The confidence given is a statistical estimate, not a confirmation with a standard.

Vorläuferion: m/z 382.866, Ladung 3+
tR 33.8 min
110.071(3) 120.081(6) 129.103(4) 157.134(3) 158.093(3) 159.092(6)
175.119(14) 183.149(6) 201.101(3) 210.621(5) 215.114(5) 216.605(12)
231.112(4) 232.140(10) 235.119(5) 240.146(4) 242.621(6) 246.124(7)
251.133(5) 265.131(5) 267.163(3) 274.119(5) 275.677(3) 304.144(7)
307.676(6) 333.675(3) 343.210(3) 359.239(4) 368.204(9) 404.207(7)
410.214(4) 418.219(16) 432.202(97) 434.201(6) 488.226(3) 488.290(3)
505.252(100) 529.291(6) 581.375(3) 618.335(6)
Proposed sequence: M[Oxidation]RQPLSWGR [high, 99%]
Modifications: oxidation on M1 | Formula: C49H79N17O13S | Calculated monoisotopic mass: 1145.5764 Da | Bonds covered: 7 of 8 | Source protein: Nucleoside diphosphate-linked moiety X motif 6 (NUDT6, P53370) | Position in protein: 1-9 | Observed mass: 1145.576 Da
Ion assignments: 158.093 y1-NH3 | 159.092 immonium W | 175.119 y1 | 201.101 y3-NH3²⁺ | 215.114 y2-NH3 | 216.605 b3²⁺ | 232.140 y2 | 240.146 b2-CH4SO | 246.124 internal-SW-CO | 265.131 b4²⁺ | 274.119 internal-SW | 304.144 b2 | 368.204 b3-CH4SO | 404.207 a3 | 418.219 y3 | 432.202 b3 | 488.226 y4-NH3 | 505.252 y4 | 618.335 y5

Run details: The biological source of the sample is Homo sapiens. The proteins had been digested by trypsin. Precursor fragmentation: HCD.